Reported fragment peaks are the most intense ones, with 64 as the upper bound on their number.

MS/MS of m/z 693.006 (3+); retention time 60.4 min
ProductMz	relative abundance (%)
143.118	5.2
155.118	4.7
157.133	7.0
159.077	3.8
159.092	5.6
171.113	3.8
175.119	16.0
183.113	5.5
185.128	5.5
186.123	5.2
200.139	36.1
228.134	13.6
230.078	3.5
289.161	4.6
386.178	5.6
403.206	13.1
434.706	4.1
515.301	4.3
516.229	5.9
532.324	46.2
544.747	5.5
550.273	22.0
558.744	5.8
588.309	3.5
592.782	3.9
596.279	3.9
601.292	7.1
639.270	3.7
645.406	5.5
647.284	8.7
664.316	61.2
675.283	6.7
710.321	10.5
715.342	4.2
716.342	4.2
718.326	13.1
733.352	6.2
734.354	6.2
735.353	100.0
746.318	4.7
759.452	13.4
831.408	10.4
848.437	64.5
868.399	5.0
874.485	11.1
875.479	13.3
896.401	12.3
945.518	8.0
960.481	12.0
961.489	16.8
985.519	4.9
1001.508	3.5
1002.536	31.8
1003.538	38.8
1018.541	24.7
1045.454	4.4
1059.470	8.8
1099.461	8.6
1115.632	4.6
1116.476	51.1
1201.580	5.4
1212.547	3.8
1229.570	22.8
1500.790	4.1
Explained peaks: y1 at 175.119 | y2 at 289.161 | y3 at 403.206 | y4 at 550.273 | y5 at 664.316 | y6 at 735.353 | y7 at 848.437 | y9 at 1018.541 | b2 at 159.077 | b6 at 596.279 | b7 at 710.321 | b8 at 896.401 | b9 at 1059.470 | b10 at 1116.476 | b10++ at 558.744 | b11 at 1229.570 | y3-NH3 at 386.178 | y5-NH3 at 647.284 | y6-NH3 at 718.326 | y7-NH3 at 831.408 | y9-NH3 at 1001.508 | b10-NH3 at 1099.461 | b11-NH3 at 1212.547 | a11 at 1201.580 | internal-GL-CO at 143.118 | internal-LA-CO at 157.133 | internal-GL at 171.113 | internal-LA at 185.128 | imm W at 159.092
Call: ASVNSHNWYGLLANFNNR (prob. 99%)
Monoisotopic mass: 2075.9926 Da; Share of listed intensity explained: 59%; Cleavages seen: 13 of 17; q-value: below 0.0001; Measured neutral mass: 2075.996 Da
Likely also present: NIGKYPDTAIGADNIPLFR [z=3] - b2 at 228.134 | y4 at 532.324 | y5 at 645.406 | y6 at 759.452 | y8 at 945.518 | b9 at 960.481 | y9 at 1002.536

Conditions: Derived from Maribacter sp. MAR_2009_72. The sample: strain: MAR_2009_72 (DSM 29384); material: cells; medium: HaHa_100V with 0.3 g/L casamino acids; treatment: galactose; dose: 2 g/L; time: harvest at OD600 0.25. Digestion: trypsin. Mass spectrometer: Q Exactive HF. Fragmentation method: HCD.